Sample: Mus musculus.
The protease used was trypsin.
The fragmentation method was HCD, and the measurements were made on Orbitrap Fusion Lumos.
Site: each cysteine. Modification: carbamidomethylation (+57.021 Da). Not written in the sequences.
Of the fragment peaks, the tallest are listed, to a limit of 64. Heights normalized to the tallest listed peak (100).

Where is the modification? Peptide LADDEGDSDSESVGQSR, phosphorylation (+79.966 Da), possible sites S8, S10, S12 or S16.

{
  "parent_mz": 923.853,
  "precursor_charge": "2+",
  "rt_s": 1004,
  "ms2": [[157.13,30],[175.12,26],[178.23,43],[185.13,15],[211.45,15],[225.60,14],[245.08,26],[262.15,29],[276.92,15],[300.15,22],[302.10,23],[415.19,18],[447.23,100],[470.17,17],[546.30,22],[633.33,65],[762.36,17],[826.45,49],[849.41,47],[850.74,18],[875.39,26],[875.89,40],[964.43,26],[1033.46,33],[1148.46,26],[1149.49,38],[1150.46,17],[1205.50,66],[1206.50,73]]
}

S8 fits y8 at 849.41 and y9 at 964.43; the alternative, S10, fails to. Judged by y6 at 633.33, y8 at 849.41 and y9 at 964.43, the fit is to S8 and not to S12. It is S8, and not S16, that fits y4 at 447.23, y6 at 633.33 and y8 at 849.41. The position is S8, as in LADDEGDS[Phospho]DSESVGQSR.

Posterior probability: 99%
Fragment ions:
* 157.13 = a2
* 175.12 = y1
* 185.13 = b2
* 245.08 = int DE
* 262.15 = y2
* 300.15 = b3
* 302.10 = int ADD
* 415.19 = b4
* 447.23 = y4
* 546.30 = y5
* 633.33 = y6
* 762.36 = y7
* 849.41 = y8
* 964.43 = y9
* 1033.46 = y10-H3PO4
* 1148.46 = y11-H3PO4
* 1205.50 = y12-H3PO4
* 1206.50 = y12-H3PO4+i